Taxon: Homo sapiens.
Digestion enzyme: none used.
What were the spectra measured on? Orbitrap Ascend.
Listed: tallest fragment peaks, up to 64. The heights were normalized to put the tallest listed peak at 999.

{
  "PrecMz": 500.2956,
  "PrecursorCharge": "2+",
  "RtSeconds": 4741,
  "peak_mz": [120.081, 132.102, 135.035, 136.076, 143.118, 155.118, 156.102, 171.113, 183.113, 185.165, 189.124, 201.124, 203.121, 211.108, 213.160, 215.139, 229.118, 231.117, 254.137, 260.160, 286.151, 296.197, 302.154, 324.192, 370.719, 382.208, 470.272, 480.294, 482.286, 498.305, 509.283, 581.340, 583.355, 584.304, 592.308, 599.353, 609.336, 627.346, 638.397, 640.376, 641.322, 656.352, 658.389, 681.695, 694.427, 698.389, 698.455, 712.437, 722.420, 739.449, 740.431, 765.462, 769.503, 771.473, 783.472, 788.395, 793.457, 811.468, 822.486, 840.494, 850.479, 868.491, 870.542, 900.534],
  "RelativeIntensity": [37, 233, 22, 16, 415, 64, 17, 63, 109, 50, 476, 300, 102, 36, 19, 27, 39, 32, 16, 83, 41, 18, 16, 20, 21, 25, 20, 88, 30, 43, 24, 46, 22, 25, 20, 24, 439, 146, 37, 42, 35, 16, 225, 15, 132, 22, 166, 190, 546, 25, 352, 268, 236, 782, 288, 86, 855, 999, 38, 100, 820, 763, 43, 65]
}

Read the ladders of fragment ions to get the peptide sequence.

Since the precursor at m/z 500.2956 has charge 2+, its neutral mass is 998.577 Da.

Series: y; read from: C-terminus; start: water plus a proton (19.018):
y1 132.102: +113.084 = L/I
y2 189.124: +57.022 = G
y3 260.160: +71.036 = A
y 658.389: +398.229 = an unread stretch
y 771.473: +113.084 = L/I
y 870.542: +99.069 = V
Spacing between the final y ion and MH+: 129.04 = E

Take a proton (1.007) as the start and read the b series from the N-terminus:
b2 229.118: +228.111 = perhaps D + L/I, or E + V, or M + P (order unknown)
b4 498.305: +269.187 = perhaps L/I + R (order unknown)
b5 627.346: +129.041 = E
b6 740.431: +113.085 = L/I
b7 811.468: +71.037 = A
b8 868.491: +57.023 = G
How far from the last b ion to MH+ minus water? 113.08 = L/I

From b 498.305, y 658.389 and the neutral mass: 156.10 = R

Spectrum assigned to EVIRELAGI (calc. 998.576 Da). The steps do not tell L from I, so the letters chosen there are not shown by the ladders.

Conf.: 0.99
Peak annotations: 811.468 b7, 793.457 b7-H2O, 850.479 b8-H2O, 771.473 y7, 868.491 b8, 722.420 b6-H2O, 189.124 y2, 609.336 b5-H2O, 740.431 b6, 201.124 a2, 783.472 a7, 132.102 y1, 658.389 y6, 712.437 a6, 627.346 b5, 840.494 a8, 480.294 b4-H2O, 260.160 y3, 171.113 y2-H2O, 185.165 int. VI-CO, 498.305 b4, 870.542 y8, 640.376 y6-H2O, 286.151 int. RE, 229.118 b2, 211.108 b2-H2O, 599.353 a5, 370.719 b6 2+, 470.272 int. RELA, 324.192 b3-H2O, 213.160 int. VI